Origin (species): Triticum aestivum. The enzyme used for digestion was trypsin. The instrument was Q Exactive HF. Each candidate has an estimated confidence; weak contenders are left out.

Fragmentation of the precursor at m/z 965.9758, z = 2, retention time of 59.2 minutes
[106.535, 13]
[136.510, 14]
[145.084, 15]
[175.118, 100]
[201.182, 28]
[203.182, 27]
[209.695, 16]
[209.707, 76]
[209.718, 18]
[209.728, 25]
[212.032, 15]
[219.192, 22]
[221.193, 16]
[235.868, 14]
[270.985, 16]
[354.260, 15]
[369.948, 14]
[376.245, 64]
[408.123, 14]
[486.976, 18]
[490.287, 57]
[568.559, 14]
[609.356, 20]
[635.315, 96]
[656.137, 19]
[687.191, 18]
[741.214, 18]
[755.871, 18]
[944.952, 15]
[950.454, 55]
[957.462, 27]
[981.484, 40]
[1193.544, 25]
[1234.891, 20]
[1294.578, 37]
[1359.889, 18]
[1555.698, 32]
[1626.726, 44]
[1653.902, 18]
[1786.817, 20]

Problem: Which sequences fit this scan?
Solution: {"(itraq8)-ANFTGADLSDTLMDR": 0.99}

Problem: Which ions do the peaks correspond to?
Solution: 175.118 y1; 635.315 y5; 950.454 y8; 1193.544 y11; 1294.578 y12; 1555.698 y14; 376.245 b1; 490.287 b2; 981.484 b7; 609.356 a3; 957.462 prec-NH3^2